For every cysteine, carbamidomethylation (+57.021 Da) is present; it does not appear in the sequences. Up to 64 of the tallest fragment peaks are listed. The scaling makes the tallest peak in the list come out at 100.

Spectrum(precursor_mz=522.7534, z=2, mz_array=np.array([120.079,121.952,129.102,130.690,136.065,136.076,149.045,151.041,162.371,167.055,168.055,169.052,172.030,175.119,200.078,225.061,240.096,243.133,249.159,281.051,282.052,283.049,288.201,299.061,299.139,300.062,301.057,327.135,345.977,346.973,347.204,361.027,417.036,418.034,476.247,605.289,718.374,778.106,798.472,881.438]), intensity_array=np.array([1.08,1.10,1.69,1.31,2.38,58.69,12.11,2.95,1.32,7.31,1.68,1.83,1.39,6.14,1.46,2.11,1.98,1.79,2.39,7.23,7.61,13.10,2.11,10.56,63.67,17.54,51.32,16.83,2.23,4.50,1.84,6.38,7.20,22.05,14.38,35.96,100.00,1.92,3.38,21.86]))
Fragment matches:
175.119 → y1 +R
347.204 → y3 +AT
476.247 → y4 +E
605.289 → y5 +E
718.374 → y6 +L
881.438 → y7 +Y
327.135 → b2 +YY
299.139 → a2
243.133 → int LE
136.076 → Imm-Y
Candidates, best first:
  YYLEEATR [99%]
PTMs: none
Chemical formula: C47H69N11O16
Monoisotopic mass: 1043.4924 Da
Share of listed intensity explained: 61%
Backbone bonds with an ion: 6 of 7
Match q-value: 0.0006
Observed mass: 1043.492 Da
Residues whose order the peaks leave open: A6-T7

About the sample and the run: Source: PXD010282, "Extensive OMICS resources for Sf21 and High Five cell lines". The study covers Spodoptera frugiperda and Trichoplusia ni. Proteolysis: trypsin. Charge deconvolution was applied to those fragments whose charge was readable.